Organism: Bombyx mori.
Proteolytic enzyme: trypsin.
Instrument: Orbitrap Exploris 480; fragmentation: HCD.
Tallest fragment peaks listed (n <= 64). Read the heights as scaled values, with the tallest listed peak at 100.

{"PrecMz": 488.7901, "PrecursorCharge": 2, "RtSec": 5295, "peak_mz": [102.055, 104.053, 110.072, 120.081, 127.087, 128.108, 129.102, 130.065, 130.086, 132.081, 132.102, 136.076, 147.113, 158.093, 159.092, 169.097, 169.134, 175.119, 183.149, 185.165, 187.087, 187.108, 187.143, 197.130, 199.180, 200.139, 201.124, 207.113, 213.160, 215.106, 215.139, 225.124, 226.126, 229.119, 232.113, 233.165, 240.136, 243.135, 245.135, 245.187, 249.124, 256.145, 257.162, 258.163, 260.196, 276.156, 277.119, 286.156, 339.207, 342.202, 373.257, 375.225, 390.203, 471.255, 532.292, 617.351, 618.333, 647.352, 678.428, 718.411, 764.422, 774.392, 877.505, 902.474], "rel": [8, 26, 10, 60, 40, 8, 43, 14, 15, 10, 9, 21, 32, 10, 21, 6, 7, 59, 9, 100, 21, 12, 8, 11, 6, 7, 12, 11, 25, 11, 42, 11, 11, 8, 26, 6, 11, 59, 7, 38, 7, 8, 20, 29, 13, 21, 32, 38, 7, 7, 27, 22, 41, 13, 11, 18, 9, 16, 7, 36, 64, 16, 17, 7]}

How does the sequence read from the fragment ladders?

With m/z 488.7901 and charge 2+, the precursor has a neutral mass of 975.566 Da.

We read the y series from the C-terminus, starting from water plus a proton (19.018):
y1 147.113: +128.095 = K
y2 276.156: +129.043 = E
y3 375.225: +99.069 = V
y5 617.351: +242.126 = perhaps E + L/I, or K + N (order unknown)
y6 764.422: +147.071 = F
y7 877.505: +113.083 = L/I
MH+ minus the last y ion: 99.07 = V

So far the sequence reads VLF<gap 242.126>VEK, with masses in place of the unread parts. Each L may be isoleucine.

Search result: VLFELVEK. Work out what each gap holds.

The gap of 242.126 is EL, calculated 242.127.
The whole peptide comes to 975.564 Da, against 975.566 measured.

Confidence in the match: 0.99
Labelled peaks: imm(E) (102.055), imm(F) (120.081), y(1)-H2O (129.102), y(1)-NH3 (130.086), y(1) (147.113), a(2) (185.165), b(2) (213.160), y(2) (276.156), int ELV (342.202), y(3) (375.225), int LFE (390.203), y(5) (617.351), y(6) (764.422), y(7) (877.505)